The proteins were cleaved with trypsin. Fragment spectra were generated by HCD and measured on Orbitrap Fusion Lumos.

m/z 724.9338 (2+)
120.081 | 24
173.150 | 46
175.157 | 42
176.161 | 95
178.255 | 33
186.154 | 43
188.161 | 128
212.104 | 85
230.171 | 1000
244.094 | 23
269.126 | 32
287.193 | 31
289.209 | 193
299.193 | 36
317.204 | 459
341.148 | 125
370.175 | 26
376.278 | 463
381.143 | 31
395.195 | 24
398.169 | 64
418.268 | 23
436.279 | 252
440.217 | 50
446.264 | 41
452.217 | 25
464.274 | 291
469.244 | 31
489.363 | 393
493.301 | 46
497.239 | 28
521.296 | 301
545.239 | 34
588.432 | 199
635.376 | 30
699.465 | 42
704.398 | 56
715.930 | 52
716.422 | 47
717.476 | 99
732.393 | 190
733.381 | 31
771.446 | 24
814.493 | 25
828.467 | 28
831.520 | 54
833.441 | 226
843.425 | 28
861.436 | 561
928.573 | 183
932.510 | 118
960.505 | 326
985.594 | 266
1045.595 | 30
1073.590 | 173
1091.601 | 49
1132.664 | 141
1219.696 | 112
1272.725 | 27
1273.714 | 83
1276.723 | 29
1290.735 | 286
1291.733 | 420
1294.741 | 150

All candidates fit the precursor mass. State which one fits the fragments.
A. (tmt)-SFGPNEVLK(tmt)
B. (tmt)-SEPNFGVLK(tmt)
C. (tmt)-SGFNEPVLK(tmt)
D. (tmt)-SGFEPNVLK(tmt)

Option A, (tmt)-SFGPNEVLK(tmt).

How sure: 99%
Peak annotations: 120.081: immonium F; 212.104: internal PN; 230.171: cleaved tag; 244.094: internal NE; 269.126: internal GPN; 289.209: a1; 317.204: b1; 341.148: internal PNE; 376.278: y1; 398.169: internal GPNE; 436.279: a2; 440.217: internal PNEV; 446.264: b2-H2O; 464.274: b2; 489.363: y2; 493.301: y7 2+; 521.296: b3; 588.432: y3; 699.465: y4-H2O; 704.398: a5; 715.930: parent-H2O 2+; 716.422: parent-NH3 2+; 717.476: y4; 732.393: b5; 814.493: y5-NH3; 831.520: y5; 833.441: a6; 843.425: b6-H2O; 861.436: b6; 928.573: y6; 932.510: a7; 960.505: b7; 985.594: y7; 1045.595: a8; 1073.590: b8; 1132.664: y8